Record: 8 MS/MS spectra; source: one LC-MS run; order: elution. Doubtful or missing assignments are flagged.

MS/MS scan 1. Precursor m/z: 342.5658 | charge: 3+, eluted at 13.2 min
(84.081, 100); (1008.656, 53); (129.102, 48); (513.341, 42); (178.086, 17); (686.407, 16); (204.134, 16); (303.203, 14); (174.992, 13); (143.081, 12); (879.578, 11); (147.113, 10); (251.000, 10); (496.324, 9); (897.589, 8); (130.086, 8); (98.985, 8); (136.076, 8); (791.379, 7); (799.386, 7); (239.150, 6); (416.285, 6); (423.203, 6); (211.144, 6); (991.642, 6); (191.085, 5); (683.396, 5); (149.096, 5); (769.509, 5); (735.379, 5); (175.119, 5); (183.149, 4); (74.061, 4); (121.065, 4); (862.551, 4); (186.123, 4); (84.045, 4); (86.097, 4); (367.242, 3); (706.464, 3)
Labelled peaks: 147.113 y1 +K, 74.061 y1++, 204.134 y2 +G, 303.203 y3 +V, 416.285 y4 +L, 897.589 y8, 879.578 b8, 129.102 y1-H2O, 130.086 y1-NH3, 186.123 y2-H2O, 239.150 b2-H2O, 367.242 b3-H2O, 496.324 b4-NH3, 706.464 b6-NH3, 862.551 b8-NH3, 84.045 Imm-Q-NH3, 84.081 Imm-K-NH3, 86.097 Imm-L/I
Assignment: KQKKPLVGK
Estimated confidence: almost certain
Also possible: none found
Matched intensity: 51% | Bonds covered: 5 of 8 | Observed mass: 1024.676 Da

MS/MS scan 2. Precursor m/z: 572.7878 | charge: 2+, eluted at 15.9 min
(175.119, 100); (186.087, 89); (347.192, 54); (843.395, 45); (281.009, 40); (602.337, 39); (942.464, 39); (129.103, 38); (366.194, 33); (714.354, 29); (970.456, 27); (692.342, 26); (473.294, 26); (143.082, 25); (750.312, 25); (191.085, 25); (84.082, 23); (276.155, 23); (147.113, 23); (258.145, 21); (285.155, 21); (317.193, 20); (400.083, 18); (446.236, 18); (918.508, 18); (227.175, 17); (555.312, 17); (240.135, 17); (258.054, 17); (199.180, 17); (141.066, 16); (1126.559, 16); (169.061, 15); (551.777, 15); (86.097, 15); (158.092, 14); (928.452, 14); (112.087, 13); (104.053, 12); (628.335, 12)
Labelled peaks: 175.119 y1 +R, 317.193 y3 +AA, 473.294 y4 +R, 602.337 y5 +E, 366.194 y6++ +E, 186.087 b2 +AN, 285.155 b3 +V, 970.456 b9, 714.354 y6-NH3, 843.395 y7-NH3, 942.464 y8-NH3, 169.061 b2-NH3, 158.092 a2, 143.082 AA internal, 112.087 Imm-R-NH3
Assignment: ANVEEERAAR
Estimated confidence: almost certain
Also possible: none found
Matched intensity: 50% | Bonds covered: 7 of 9 | Observed mass: 1143.561 Da

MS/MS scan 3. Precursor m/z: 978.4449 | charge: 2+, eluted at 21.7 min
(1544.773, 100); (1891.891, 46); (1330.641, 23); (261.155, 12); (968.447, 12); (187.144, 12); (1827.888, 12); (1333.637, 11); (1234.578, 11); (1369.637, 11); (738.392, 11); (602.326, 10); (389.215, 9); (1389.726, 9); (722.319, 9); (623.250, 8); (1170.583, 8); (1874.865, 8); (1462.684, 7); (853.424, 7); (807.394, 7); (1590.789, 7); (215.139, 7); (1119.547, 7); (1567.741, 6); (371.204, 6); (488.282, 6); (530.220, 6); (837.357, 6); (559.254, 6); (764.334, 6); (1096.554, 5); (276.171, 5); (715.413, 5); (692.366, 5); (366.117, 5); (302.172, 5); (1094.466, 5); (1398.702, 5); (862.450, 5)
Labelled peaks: 261.155 y2 +NK, 389.215 y3 +Q, 488.282 y4 +V, 602.326 y5 +N, 715.413 y6 +L, 862.450 y7 +M(+15.99), 1119.547 y9 +EQ, 1234.578 y10 +D, 1333.637 y11 +V, 1462.684 y12 +E, 1590.789 y13 +K, 366.117 b3 +MSM(+15.99), 623.250 b5 +KE, 722.319 b6 +V, 837.357 b7 +D, 1094.466 b9 +EQ, 371.204 y3-H2O, 1170.583 y10-CH4SO, 559.254 b5-CH4SO
Assignment: MSM(+15.99)KEVDEQM(+15.99)LNVQNK
Estimated confidence: more likely than not
Also possible: M(+15.99)SMKEVDEQM(+15.99)LNVQNK [less likely]
The site of the modification is ambiguous.
Observed mass: 1954.875 Da

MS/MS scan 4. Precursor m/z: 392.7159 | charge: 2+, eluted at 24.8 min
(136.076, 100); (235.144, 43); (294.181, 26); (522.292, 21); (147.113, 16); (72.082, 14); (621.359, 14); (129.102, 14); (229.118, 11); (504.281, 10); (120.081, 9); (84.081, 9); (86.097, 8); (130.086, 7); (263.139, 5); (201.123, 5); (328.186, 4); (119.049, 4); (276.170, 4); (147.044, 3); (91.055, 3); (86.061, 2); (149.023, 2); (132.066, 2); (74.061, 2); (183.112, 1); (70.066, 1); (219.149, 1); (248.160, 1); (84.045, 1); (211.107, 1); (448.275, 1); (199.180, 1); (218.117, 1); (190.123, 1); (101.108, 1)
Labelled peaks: no assignments
Assignment: unidentified
Observed mass: 783.417 Da

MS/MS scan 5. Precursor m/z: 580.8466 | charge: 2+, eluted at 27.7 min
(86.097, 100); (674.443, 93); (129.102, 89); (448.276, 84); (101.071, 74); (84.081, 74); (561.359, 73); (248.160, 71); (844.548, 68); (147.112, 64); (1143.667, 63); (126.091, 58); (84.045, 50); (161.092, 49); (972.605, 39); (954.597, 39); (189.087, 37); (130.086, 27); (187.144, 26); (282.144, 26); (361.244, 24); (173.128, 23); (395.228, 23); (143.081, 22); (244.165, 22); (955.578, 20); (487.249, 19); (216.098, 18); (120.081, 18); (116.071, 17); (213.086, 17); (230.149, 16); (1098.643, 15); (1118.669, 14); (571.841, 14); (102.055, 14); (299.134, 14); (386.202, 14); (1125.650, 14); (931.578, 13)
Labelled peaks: 147.112 y1 +K, 248.160 y2 +T, 361.244 y3 +L, 448.276 y4 +S, 561.359 y5 +L, 674.443 y6 +L, 844.548 y7 +K(+42.01), 972.605 y8 +Q, 189.087 b2 +TS, 487.249 b4 +QK(+42.01), 129.102 y1-H2O, 130.086 y1-NH3, 230.149 y2-H2O, 954.597 y8-H2O, 955.578 y8-NH3, 299.134 b3-H2O, 161.092 a2, 571.841 precursor-H2O++, 216.098 SQ internal, 386.202 SQK(+42.01) internal, 84.045 Imm-Q-NH3, 84.081 Imm-K-NH3, 86.097 Imm-L/I, 101.071 Imm-Q, 126.091 Imm-K(ac)-NH3
Assignment: TSQK(+42.01)LLSLTK
Estimated confidence: almost certain
Also possible: none found
Matched intensity: 79% | Bonds covered: 8 of 9 | Observed mass: 1159.679 Da

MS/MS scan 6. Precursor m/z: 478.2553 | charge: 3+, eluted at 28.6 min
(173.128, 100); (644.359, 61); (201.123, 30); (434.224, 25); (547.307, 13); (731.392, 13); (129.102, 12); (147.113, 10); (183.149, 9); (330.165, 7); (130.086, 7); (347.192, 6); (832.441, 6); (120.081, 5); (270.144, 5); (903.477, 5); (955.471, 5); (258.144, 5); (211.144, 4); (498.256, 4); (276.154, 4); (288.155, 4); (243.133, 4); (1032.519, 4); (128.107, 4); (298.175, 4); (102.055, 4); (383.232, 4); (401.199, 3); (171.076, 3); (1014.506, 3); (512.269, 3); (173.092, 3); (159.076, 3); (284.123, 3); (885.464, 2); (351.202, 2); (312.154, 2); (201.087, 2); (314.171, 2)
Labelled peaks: 147.113 y1 +K, 276.154 y2 +E, 347.192 y3 +A, 434.224 y4 +S, 547.307 y5 +L, 644.359 y6 +P, 731.392 y7 +S, 832.441 y8 +T, 903.477 y9 +A, 1032.519 y10 +E, 201.123 b2 +SL, 288.155 b3 +S, 129.102 y1-H2O, 130.086 y1-NH3, 258.144 y2-H2O, 330.165 y3-NH3, 314.171 y6-NH3++, 885.464 y9-H2O, 1014.506 y10-H2O, 270.144 b3-H2O, 383.232 b4-H2O, 512.269 b5-H2O, 173.128 a2, 159.076 SA internal, 173.092 AT internal, 183.149 PL-CO internal, 201.087 EA internal, 211.144 PL internal, 243.133 LE internal, 298.175 SPL internal, 401.199 SLEA internal, 498.256 PLSAE internal, 102.055 Imm-E
Assignment: SLSLEATSPLSAEK
Estimated confidence: almost certain
Also possible: none found
Matched intensity: 94% | Bonds covered: 12 of 13 | Observed mass: 1431.744 Da

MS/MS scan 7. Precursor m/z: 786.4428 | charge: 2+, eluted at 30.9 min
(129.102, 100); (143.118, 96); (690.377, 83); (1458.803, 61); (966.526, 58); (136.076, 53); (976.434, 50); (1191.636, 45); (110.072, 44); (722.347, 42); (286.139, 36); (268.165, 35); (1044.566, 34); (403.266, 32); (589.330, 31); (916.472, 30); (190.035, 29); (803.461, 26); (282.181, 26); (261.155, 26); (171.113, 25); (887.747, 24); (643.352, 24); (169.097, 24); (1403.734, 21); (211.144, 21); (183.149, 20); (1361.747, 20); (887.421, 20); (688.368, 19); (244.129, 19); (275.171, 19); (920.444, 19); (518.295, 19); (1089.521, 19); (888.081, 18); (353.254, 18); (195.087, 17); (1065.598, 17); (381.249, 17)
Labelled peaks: 261.155 y2 +NK, 688.368 y6, 916.472 y8 +ID, 1044.566 y9 +K, 1191.636 y10 +F, 1361.747 y12 +AV, 1458.803 y13 +P, 211.144 b2 +IP, 282.181 b3 +A, 381.249 b4 +V, 129.102 y1-H2O, 244.129 y2-NH3, 183.149 a2, 353.254 a4, 268.165 PAV internal
Assignment: IPAVFKIDALNENK
Estimated confidence: almost certain
Also possible: none found
Matched intensity: 37% | Bonds covered: 8 of 13 | Observed mass: 1570.871 Da

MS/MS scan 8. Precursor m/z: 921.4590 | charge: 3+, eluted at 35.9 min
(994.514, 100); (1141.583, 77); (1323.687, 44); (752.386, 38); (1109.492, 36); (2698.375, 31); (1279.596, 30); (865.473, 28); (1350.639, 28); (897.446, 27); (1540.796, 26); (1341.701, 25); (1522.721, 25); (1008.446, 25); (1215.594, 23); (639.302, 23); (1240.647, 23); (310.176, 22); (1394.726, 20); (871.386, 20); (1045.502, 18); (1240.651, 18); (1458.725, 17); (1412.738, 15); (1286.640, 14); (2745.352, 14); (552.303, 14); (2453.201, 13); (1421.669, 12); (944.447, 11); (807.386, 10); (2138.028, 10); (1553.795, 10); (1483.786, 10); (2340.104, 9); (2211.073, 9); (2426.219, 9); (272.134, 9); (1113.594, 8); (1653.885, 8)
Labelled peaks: 310.176 y2 +YK, 552.303 y4 +EL, 871.386 y7 +GM(+15.99)D, 1008.446 y8 +H, 1109.492 y9 +T, 1279.596 y11 +GI, 1350.639 y12 +A, 1421.669 y13 +A, 1522.721 y14 +T, 272.134 b2 +RD, 639.302 b5 +HMV, 752.386 b6 +L, 865.473 b7 +L, 994.514 b8 +E, 1141.583 b9 +F, 1240.651 b10 +V, 1341.701 b11 +T, 1412.738 b12 +A, 1483.786 b13 +A, 1540.796 b14 +G, 1653.885 b15 +I, 2211.073 b20, 2340.104 b21 +E, 2453.201 b22 +L, 807.386 y7-CH4SO, 944.447 y8-CH4SO, 1045.502 y9-CH4SO, 1215.594 y11-CH4SO, 1286.640 y12-CH4SO, 1458.725 y14-CH4SO, 1323.687 b11-H2O, 1394.726 b12-H2O, 1113.594 a9
Assignment: RDHMVLLEFVTAAGITHGM(+15.99)DELYK
Estimated confidence: almost certain
Also possible: none found
Matched intensity: 86% | Bonds covered: 17 of 23 | Observed mass: 2761.355 Da

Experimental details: Sample organism: Homo sapiens. Proteins were subjected to digestion with trypsin. Instrument = Q Exactive; fragmentation = HCD.